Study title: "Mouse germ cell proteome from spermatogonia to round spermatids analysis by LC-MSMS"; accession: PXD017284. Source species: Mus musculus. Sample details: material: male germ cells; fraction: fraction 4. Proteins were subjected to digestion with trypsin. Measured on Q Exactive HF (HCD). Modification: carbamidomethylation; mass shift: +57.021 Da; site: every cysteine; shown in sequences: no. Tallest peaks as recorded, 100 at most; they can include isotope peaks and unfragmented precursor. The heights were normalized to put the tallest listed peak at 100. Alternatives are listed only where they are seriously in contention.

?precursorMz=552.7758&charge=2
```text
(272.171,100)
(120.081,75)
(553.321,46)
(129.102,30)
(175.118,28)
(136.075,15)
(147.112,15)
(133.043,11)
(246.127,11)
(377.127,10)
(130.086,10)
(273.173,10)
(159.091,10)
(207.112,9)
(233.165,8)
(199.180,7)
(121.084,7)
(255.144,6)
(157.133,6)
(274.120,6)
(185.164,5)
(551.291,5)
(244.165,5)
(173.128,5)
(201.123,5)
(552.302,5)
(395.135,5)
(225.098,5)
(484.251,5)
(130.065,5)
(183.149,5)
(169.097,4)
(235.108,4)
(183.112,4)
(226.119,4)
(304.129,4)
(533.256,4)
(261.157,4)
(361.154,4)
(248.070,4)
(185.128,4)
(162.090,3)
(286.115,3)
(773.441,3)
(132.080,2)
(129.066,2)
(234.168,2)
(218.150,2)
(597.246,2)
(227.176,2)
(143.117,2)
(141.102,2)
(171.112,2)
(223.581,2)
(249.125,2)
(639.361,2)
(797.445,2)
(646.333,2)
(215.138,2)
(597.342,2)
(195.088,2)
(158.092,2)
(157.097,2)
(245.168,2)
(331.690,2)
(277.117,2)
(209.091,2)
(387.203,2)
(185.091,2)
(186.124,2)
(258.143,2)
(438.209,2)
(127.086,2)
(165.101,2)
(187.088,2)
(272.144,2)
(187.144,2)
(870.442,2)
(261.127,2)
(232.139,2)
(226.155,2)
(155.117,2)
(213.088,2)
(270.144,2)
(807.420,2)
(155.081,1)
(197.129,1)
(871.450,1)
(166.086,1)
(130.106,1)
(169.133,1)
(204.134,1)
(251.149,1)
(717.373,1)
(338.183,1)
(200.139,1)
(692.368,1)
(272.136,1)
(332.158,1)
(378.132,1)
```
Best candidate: FSCLLPDPR
P(correct): 99%
Lower-ranked matches: n/a
PTMs: only the fixed ones
Monoisotopic mass: 1103.5434 Da
Explained intensity: 51%
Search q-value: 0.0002
Stretches of unproven order: F1-S2
Assignments: y1 at 175.12 | y2 at 272.17 | y3 at 387.20 | y4 at 484.25 | y5 at 597.34 | y7 at 870.44 | b2 at 235.11 | b3 at 395.14 | y1-17 at 158.09 | y2-17 at 255.14 | b3-18 at 377.13 | a2 at 207.11 | internal PD-28 at 185.09 | internal LL-28 at 199.18 | internal PD at 213.09 | internal LL at 227.18 | internal CL-28 at 246.13 | internal SC at 248.07 | internal CL at 274.12 | internal SCL at 361.15 | immonium F at 120.08 | immonium C(cam) at 133.04 | immonium F iso1 at 121.08 | y2 iso1 at 273.17 | b3-18 iso1 at 378.13 | y7 iso1 at 871.45